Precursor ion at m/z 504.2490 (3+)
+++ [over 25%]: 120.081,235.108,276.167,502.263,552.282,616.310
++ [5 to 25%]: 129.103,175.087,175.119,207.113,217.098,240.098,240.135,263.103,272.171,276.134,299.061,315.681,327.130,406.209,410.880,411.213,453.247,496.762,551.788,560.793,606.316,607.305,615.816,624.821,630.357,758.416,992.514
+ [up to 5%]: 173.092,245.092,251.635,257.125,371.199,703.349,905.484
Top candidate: DFQQSFQKPETR
Probability correct: 99%
Precursor mass error: +2.6 ppm; Bonds covered: 9 of 11; Order not shown by the fragments: D1-F2, P9-E10
Marked peaks:
imm. F 120.08
y_1 175.12
a_2 235.11
b_2-H2O 245.09
y_4++ 251.64
int(QQ) 257.13
b_2 263.10
int(FQ) 276.13
y_2 276.17
y_5++ 315.68
y_6-NH3++ 371.20
y_7++ 453.25
y_8++ 496.76
y_4 502.26
y_9-H2O++ 551.79
y_9-NH3++ 552.28
y_9++ 560.79
y_10-H2O++ 615.82
y_10-NH3++ 616.31
y_10++ 624.82
y_5 630.36
y_6 758.42
y_7 905.48
y_8 992.51

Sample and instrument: Organism(s): Homo sapiens. The technique used to fragment the peptides was HCD.